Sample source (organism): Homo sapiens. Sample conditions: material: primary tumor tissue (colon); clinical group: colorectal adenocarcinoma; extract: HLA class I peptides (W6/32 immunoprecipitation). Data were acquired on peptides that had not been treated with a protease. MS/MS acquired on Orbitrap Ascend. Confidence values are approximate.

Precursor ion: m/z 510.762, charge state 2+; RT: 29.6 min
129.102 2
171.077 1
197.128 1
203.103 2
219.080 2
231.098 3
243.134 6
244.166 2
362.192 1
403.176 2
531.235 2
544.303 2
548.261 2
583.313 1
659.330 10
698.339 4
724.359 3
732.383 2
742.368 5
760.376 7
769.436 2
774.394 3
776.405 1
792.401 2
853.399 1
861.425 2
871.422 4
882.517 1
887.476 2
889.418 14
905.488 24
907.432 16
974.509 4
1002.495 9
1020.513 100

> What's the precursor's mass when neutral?
Taking the proton mass 1.00728 off the m/z and then multiplying by 2 gives 1019.509 Da.

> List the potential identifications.
DMRQKTEL (confidence 99%)

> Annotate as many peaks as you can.
362.192 y3, 905.488 y7, 403.176 b3, 531.235 b4, 659.330 b5, 760.376 b6, 889.418 b7, 243.134 y2-H2O, 887.476 y7-H2O, 742.368 b6-H2O, 219.080 a2, 732.383 a6, 861.425 a7, 1020.513 prec, 544.303 int MRQK

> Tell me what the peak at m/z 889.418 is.
The ion at m/z 889.418 is b7, corresponding to the first 7 residues (DMRQKTE), charge 1+.

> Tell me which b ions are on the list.
b3, b4, b5, b6 and b7.